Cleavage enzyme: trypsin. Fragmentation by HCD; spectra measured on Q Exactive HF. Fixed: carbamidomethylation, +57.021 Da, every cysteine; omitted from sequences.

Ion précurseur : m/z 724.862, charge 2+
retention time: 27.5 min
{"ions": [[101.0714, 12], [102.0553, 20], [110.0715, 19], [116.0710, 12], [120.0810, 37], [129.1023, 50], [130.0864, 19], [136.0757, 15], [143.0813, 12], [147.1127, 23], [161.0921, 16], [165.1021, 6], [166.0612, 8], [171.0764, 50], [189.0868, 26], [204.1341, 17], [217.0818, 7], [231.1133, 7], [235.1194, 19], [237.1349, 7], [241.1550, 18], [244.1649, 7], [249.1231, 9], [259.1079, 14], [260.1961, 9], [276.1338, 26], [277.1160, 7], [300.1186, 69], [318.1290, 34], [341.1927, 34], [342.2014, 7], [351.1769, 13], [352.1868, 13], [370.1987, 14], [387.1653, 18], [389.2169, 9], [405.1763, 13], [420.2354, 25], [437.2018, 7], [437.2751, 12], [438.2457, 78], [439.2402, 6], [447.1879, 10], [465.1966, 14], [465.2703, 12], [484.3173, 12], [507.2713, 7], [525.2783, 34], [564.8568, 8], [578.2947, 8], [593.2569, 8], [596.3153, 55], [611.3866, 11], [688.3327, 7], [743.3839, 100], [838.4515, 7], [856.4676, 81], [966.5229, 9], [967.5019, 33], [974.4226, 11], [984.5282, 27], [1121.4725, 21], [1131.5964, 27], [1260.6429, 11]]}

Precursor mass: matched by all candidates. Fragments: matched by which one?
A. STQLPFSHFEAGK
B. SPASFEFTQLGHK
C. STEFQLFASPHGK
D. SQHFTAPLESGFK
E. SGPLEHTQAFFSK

Final answer: C, STEFQLFASPHGK. Matched b and y ions by option: 5 for A, 3 for B, 15 for C, 2 for D and 1 for E.

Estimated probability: 99%
Identified fragments: y1 at 147.1127, y2 at 204.1341, y3 at 341.1927, y4 at 438.2457, y5 at 525.2783, y6 at 596.3153, y7 at 743.3839, y8 at 856.4676, y9 at 984.5282, y10 at 1131.5964, y11 at 1260.6429, b2 at 189.0868, b3 at 318.1290, b4 at 465.1966, b5 at 593.2569, y1-H2O at 129.1023, y1-NH3 at 130.0864, y4-H2O at 420.2354, y5-H2O at 507.2713, y8-H2O at 838.4515, y9-H2O at 966.5229, y9-NH3 at 967.5019, b2-H2O at 171.0764, b3-H2O at 300.1186, b4-H2O at 447.1879, b6-H2O at 688.3327, a2 at 161.0921, a4 at 437.2018, int. PH at 235.1194, int. EF-CO at 249.1231, int. EF-H2O at 259.1079, int. FQ at 276.1338, int. EF at 277.1160, int. EFQ-H2O at 387.1653, int. FQL at 389.2169, int. EFQ at 405.1763, imm Q at 101.0714, imm E at 102.0553, imm H at 110.0715, imm F at 120.0810